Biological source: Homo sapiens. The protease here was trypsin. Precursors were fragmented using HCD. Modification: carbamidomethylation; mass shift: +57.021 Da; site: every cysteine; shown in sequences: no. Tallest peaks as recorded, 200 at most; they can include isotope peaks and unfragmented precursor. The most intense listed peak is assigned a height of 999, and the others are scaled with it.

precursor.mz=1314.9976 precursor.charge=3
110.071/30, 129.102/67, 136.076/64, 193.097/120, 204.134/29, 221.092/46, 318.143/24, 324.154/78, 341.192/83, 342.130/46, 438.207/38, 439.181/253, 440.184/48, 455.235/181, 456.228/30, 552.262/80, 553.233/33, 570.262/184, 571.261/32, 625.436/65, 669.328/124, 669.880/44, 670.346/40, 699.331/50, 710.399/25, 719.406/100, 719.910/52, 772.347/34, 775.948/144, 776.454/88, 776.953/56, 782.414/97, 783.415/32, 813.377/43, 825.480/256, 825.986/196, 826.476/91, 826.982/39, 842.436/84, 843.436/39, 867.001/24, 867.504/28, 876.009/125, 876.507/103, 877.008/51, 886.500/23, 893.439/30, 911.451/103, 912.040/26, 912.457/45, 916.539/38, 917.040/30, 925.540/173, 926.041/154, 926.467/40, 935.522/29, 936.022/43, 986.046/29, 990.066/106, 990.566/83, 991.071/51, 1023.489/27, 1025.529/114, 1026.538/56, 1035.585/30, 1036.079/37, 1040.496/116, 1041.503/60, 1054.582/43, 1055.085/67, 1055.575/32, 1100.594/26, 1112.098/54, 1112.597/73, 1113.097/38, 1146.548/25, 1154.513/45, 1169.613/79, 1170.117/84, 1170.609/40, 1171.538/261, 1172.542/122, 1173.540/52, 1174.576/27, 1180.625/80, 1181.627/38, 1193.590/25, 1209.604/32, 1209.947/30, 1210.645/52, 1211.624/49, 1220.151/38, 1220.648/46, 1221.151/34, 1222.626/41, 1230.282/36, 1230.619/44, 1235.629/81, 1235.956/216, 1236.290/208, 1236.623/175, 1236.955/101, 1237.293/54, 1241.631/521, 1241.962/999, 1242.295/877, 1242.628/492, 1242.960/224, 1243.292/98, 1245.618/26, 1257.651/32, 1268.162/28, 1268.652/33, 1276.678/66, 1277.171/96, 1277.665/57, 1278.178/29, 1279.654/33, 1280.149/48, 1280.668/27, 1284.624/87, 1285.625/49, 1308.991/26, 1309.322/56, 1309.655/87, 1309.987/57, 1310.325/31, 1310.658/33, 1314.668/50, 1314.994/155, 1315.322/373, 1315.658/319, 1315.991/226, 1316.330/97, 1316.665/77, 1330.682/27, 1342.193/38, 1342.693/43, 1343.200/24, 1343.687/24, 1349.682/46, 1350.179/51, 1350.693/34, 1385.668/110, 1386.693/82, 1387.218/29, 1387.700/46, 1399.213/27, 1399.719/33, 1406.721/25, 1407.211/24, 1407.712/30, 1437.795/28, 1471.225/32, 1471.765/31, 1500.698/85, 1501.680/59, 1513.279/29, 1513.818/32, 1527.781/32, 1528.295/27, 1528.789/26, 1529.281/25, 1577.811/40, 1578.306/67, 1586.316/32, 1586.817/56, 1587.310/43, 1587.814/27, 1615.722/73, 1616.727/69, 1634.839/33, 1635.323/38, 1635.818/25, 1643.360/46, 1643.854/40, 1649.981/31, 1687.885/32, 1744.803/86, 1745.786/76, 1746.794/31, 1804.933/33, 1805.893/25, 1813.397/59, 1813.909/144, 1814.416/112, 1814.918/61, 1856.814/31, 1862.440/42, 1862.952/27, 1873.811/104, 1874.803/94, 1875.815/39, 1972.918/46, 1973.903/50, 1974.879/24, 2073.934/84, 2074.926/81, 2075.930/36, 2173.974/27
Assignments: 204.134 [y2 +GK] | 341.192 [y3 +H] | 455.235 [y4 +N] | 570.262 [y5 +D] | 669.328 [y6 +V] | 782.414 [y7 +L] | 911.451 [y8 +E] | 456.228 [y8^2+] | 1040.496 [y9 +E] | 1171.538 [y10 +M] | 1284.624 [y11 +I] | 1385.668 [y12 +T] | 1500.698 [y13 +D] | 1615.722 [y14 +D] | 1873.811 [y16 +EE] | 2073.934 [y18 +TV] | 1349.682 [y24^2+] | 1399.213 [y25^2+ +V] | 1586.316 [y28^2+ +FNL] | 1813.397 [y32^2+] | 1241.631 [y33^3+ +P] | 221.092 [b2 +GY] | 318.143 [b3 +P] | 772.347 [b7] | 1146.548 [b10 +FNL] | 1245.618 [b11 +V] | 935.522 [b17^2+] | 986.046 [b18^2+ +T] | 1035.585 [b19^2+ +V] | 1279.654 [b23^2+] | 129.102 [y1-H2O] | 438.207 [y4-NH3] | 553.233 [y5-NH3] | 893.439 [y8-H2O] | 1154.513 [y10-NH3] | 1577.811 [y28-NH3^2+] | 193.097 [a2] | 1308.991 [parent-H2O^3+] | 1314.994 [parent^3+] | 324.154 [PPE internal] | 342.130 [PED internal] | 439.181 [PPED internal] | 552.262 [PPEDI internal] | 699.331 [PPEDIF internal] | 110.071 [H immonium] | 136.076 [Y immonium] | 440.184 [PPED internal M+1] | 571.261 [y5 M+1] | 783.415 [y7 M+1] | 912.457 [y8 M+1] | 936.022 [b17^2+ M+1] | 1036.079 [b19^2+ M+1] | 1041.503 [y9 M+1] | 1172.542 [y10 M+1] | 1173.540 [y10 M+2] | 1241.962 [y33^3+ M+1] | 1242.295 [y33^3+ M+2] | 1242.628 [y33^3+ M+3] | 1280.149 [b23^2+ M+1] | 1285.625 [y11 M+1] | 1309.322 [parent-H2O^3+ M+1] | 1309.655 [parent-H2O^3+ M+2] | 1309.987 [parent-H2O^3+ M+3] | 1315.322 [parent^3+ M+1] | 1315.658 [parent^3+ M+2] | 1315.991 [parent^3+ M+3] | 1350.179 [y24^2+ M+1] | 1399.719 [y25^2+ M+1] | 1578.306 [y28-NH3^2+ M+1] | 1586.817 [y28^2+ M+1] | 1587.310 [y28^2+ M+2] | 1587.814 [y28^2+ M+3] | 1616.727 [y14 M+1] | 1813.909 [y32^2+ M+1] | 1814.416 [y32^2+ M+2] | 1814.918 [y32^2+ M+3] | 1874.803 [y16 M+1] | 1875.815 [y16 M+2] | 2074.926 [y18 M+1] | 2075.930 [y18 M+2]
Potential peptides:
- GYPPEDIFNLVGKKVLVTVEEDDTIMEELVDNHGK: 0.99
Modified residues: none
Chemical formula: C175H276N42O59S
Mass error: +2.6 ppm
Protein match: N-acetylneuraminate-9-phosphate synthase (NANS, Q9NR45)
Location: 321-355
Organism: Homo sapiens
Neutral mass: 3941.971 Da